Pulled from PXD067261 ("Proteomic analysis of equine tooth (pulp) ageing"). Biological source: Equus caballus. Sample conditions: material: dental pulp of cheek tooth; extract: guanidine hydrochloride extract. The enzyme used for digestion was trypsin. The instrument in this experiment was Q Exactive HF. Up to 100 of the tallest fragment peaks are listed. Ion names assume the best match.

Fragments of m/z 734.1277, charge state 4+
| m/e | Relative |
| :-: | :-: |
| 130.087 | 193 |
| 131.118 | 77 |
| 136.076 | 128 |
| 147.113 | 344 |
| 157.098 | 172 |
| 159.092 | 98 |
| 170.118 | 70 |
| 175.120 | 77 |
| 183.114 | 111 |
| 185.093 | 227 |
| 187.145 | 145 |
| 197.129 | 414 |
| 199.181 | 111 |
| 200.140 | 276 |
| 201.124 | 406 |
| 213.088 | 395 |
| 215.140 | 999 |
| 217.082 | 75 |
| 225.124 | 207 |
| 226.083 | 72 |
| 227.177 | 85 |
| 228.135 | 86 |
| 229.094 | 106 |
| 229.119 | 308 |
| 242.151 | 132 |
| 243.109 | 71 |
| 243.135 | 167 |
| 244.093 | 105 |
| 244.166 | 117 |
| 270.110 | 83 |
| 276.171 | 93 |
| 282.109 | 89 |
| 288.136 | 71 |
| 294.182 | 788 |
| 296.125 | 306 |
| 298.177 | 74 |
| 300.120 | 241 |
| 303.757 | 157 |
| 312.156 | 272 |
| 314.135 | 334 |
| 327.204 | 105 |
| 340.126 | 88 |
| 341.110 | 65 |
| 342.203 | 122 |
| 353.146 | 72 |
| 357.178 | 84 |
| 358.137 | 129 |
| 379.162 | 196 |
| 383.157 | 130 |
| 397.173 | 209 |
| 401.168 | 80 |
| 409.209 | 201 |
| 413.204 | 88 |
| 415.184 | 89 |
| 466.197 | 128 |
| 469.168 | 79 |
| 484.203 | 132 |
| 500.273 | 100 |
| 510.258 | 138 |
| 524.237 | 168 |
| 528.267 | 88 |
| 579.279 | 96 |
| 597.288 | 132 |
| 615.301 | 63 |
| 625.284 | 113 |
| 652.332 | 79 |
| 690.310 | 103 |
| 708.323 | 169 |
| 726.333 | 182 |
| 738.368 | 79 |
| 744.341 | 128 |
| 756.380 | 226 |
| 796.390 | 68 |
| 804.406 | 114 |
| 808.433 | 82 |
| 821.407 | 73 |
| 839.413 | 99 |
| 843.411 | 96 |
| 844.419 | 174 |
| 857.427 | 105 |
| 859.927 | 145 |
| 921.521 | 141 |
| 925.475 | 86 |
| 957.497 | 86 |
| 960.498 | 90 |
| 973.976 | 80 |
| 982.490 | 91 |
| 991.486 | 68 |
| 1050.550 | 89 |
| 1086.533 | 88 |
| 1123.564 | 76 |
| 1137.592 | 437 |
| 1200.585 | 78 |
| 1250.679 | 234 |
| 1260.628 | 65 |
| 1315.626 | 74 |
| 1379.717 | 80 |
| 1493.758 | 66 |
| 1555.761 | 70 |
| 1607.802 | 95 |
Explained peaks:
y1-NH3+	130.09
y1+	147.11
a2+	215.14
b2-H2O+	225.12
b2+	243.14
y2-H2O+	276.17
internal SPD-H2O	282.11
y2+	294.18
internal PDT-H2O	296.13
internal ISP	298.18
internal SPD	300.12
b3-H2O+	312.16
internal PDT	314.14
internal NNE-H2O	340.13
internal LLD	342.20
internal DLQ	357.18
internal NNE	358.14
internal SPDT	401.17
y3+	409.21
internal ISPD	413.20
internal PDTT	415.18
y4+	524.24
internal PDTTL	528.27
b6-H2O+	625.28
y5+	652.33
b7-H2O+	726.33
b7+	744.34
y13++	804.41
y6+	808.43
b8-H2O+	839.41
b8+	857.43
y14-NH3++	859.93
y7+	921.52
y16-NH3++	973.98
y16++	982.49
y9+	1137.59
y10+	1250.68
y11+	1379.72
y12+	1493.76
y13+	1607.80
Proposed peptide: EISPDTTLLDLQNNEISELRKDDFK (prob. 99%)
Elemental formula: C126H205N33O47
Monoisotopic mass: 2932.4666 Da
Bonds covered: 16 of 24
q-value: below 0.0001
Source protein: Biglycan (BGN, O46403)
Location: 91-115
Protein's organism: Equus caballus